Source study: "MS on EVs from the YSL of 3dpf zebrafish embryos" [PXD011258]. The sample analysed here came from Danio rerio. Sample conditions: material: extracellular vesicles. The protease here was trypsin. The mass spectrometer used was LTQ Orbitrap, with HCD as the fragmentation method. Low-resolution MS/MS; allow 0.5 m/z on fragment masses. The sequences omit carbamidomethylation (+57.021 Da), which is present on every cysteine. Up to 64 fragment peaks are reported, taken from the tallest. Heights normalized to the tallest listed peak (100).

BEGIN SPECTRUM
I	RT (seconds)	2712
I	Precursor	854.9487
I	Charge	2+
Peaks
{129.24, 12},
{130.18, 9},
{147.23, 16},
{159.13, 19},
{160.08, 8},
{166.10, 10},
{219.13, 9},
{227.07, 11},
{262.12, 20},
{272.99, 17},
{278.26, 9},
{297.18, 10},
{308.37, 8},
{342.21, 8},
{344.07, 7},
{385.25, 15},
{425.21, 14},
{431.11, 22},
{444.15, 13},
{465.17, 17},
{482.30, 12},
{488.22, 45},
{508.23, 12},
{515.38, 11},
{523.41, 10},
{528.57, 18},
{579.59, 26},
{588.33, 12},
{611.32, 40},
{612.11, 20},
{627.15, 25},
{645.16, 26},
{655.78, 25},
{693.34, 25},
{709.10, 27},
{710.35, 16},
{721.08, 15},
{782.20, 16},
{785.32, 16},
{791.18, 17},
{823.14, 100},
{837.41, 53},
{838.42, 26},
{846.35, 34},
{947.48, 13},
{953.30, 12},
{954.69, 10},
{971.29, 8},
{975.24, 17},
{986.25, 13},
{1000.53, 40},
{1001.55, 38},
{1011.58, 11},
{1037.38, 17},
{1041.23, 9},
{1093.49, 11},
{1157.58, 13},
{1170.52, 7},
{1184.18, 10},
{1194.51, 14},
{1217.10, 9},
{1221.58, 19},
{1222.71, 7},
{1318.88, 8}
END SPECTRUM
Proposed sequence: (+26)-VM(ox)GNAGHPSSLKPIMK
Match probability: 85%
Other contenders: -
PTMs: an acetaldehyde adduct on the N-terminus and oxidation on M2
Theoretical neutral mass: 1707.8800 Da
Precursor mass error: +1.6 ppm
Explained intensity: 23%
Bond coverage: 6 of 15
Peak assignments: 488.22 [y4], 1000.53 [y9], 611.32 [b12(2+)], 846.35 [precursor-18(2+)], 709.10 [b7], 1221.58 [b12], 272.99 [b2], 1194.51 [y11], 444.15 [b4], 1093.49 [b11], 1222.71 [b12 M+1]